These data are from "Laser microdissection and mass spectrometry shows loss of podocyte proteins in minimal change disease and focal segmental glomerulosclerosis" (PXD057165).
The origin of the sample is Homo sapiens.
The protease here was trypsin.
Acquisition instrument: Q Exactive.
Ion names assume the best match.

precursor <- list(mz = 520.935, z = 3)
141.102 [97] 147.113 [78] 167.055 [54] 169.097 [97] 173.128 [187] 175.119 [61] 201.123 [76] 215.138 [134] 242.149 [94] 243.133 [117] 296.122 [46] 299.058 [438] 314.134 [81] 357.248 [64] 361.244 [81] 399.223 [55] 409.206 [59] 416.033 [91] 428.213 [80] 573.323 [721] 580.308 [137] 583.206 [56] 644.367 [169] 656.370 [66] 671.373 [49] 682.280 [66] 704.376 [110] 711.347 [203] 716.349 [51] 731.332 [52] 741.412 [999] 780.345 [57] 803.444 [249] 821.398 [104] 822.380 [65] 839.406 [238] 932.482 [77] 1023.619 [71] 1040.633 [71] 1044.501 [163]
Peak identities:
m/z 741.412: y7
m/z 573.323: y5
m/z 361.244: y3
m/z 314.134: PDT internal
m/z 428.213: b4
m/z 147.113: y1
m/z 731.332: b7-H2O
m/z 296.122: PDT-H2O internal
Suggested sequence: ADLQFSSAPAPDTLK (prob. 90%)
Calculated monoisotopic mass: 1559.7831 Da
From protein: Collagen alpha-4(IV) chain (COL4A4, P53420)
Residues: 1657-1671
Taxon: Homo sapiens
Order taken from the database: A1-Q4, F5-A8, P9-A10, P11-D12, T13-L14